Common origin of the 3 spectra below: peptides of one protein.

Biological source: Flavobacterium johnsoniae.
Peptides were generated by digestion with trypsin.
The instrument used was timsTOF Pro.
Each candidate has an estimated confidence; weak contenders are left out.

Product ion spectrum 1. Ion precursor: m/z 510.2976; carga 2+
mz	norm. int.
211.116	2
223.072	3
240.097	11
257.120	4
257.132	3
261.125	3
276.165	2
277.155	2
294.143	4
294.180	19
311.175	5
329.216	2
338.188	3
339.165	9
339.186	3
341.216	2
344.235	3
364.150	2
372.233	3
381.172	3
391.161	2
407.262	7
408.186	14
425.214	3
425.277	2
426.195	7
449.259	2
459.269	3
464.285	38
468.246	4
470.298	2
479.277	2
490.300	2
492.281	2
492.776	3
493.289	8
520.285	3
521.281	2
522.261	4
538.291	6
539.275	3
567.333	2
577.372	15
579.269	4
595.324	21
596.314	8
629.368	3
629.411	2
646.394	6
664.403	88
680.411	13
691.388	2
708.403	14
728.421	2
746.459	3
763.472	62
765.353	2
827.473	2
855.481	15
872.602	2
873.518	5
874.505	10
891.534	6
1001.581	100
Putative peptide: QQVSLGLFK, 99%
Assigned peaks: 240.097 b2-NH3, 257.120 b2, 277.155 y2-NH3, 294.180 y2, 338.188 b3-H2O, 339.165 b3-NH3, 407.262 y3, 425.214 b4-H2O, 426.195 b4-NH3, 464.285 y4, 538.291 b5-H2O, 539.275 b5-NH3, 577.372 y5, 595.324 b6-H2O, 596.314 b6-NH3, 646.394 y6-H2O, 664.403 y6, 708.403 b7-H2O, 746.459 y7-NH3, 763.472 y7, 855.481 b8-H2O, 873.518 y8-H2O, 874.505 y8-NH3, 891.534 y8

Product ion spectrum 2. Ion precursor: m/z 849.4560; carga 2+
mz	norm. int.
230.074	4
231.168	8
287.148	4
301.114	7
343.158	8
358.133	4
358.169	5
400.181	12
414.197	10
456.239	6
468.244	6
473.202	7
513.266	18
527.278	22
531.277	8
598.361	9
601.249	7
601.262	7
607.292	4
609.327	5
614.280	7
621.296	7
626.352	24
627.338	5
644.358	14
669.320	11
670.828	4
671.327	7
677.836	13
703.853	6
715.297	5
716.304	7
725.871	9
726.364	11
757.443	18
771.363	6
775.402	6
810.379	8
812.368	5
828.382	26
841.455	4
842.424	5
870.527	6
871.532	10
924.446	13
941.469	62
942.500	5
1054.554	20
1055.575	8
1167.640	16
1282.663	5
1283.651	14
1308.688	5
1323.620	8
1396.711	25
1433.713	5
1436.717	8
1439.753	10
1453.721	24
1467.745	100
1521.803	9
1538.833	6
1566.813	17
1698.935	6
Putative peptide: GGKDDQNLILLDNAVL, 99%
Assigned peaks: 231.168 y2, 301.114 internal DNA, 343.158 internal LDN, 358.133 internal DQN, 358.169 b4, 400.181 internal DNAV, 414.197 internal LDNA, 473.202 b5, 513.266 y5-H2O, 531.277 y5, 601.262 b6, 626.352 y6-H2O, 627.338 y6-NH3, 644.358 y6, 715.297 b7, 725.871 b14-NH3++, 757.443 y7, 775.402 b15-NH3++, 810.379 b8-H2O, 828.382 b8, 870.527 y8, 924.446 b9-NH3, 941.469 b9, 1054.554 b10, 1167.640 b11, 1282.663 b12, 1396.711 b13, 1439.753 a14, 1467.745 b14, 1566.813 b15

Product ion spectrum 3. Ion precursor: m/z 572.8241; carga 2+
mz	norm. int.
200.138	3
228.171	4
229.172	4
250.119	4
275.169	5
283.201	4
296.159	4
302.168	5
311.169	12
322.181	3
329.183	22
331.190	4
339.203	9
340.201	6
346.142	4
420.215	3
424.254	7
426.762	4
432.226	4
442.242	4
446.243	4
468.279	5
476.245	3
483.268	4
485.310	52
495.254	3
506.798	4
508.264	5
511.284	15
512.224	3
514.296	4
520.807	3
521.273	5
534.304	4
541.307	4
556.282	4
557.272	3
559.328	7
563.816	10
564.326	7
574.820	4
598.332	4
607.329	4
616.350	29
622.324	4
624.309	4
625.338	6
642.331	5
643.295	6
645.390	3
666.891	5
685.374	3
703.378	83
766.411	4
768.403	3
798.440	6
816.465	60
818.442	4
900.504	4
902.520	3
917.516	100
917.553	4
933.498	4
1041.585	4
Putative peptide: NLTLSMPIQK, 99%
Assigned peaks: 200.138 a2, 275.169 y2, 311.169 b3-H2O, 329.183 b3, 339.203 internal PIQ, 424.254 b4-H2O, 468.279 y4-NH3, 485.310 y4, 506.798 y9-H2O++, 511.284 b5-H2O, 563.816 prec-H2O++, 616.350 y5, 642.331 b6-H2O, 685.374 y6-H2O, 703.378 y6, 816.465 y7, 917.516 y8

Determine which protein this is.
TonB-dependent Receptor Plug Domain (SAMN05444388_101504, A0A1M5GPF1).

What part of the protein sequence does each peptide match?
GGKDDQNLILLDNAVL (311-326), NLTLSMPIQK (390-399), QQVSLGLFK (695-703).

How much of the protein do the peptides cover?
They cover 4% of the protein, 35 of its 928 residues.